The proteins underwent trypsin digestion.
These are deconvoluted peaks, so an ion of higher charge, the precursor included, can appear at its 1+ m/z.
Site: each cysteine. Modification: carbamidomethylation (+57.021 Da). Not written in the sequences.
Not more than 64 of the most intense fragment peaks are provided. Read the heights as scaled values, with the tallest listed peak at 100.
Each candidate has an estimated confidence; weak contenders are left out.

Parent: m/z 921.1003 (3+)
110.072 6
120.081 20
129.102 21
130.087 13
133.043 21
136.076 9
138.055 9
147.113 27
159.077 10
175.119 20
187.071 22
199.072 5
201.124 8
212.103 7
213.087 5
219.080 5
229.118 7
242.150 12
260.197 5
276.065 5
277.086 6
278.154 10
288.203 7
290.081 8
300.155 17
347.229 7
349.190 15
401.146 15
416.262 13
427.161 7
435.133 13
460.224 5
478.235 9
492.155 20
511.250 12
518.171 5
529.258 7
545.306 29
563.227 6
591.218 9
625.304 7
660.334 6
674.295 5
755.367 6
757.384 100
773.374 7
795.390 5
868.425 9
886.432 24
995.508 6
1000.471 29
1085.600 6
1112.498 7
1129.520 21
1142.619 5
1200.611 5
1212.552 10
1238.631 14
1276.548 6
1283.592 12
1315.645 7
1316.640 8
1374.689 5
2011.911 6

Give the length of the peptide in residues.
Residue count: 24.

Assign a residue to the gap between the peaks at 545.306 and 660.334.
The spacing of 115.028 matches aspartate (D), whose residue mass is 115.027.

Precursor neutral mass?
2760.279 Da = 3 × (m/z − 1.00728).

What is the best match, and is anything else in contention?
DALQTISDKLDDVAM[Oxidation]ENEPDEQLR 99%

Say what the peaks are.
757.384: y_6
545.306: y_4
1000.471: y_8
886.432: y_7
187.071: b_2
1129.520: y_9
175.119: y_1
300.155: b_3
416.262: y_3
511.250: b_5-H2O
1283.592: y_11-CH4SO
242.150: int LQ
1212.552: y_10-CH4SO
159.077: a_2
1316.640: b_12 isotope
201.124: int IS
529.258: b_5
1315.645: b_12
288.203: y_2
229.118: int LD
1276.548: y_10
277.086: int M[Oxidation]E
660.334: y_5
213.087: int PD
219.080: int AM[Oxidation]
674.295: y_11++
1200.611: b_11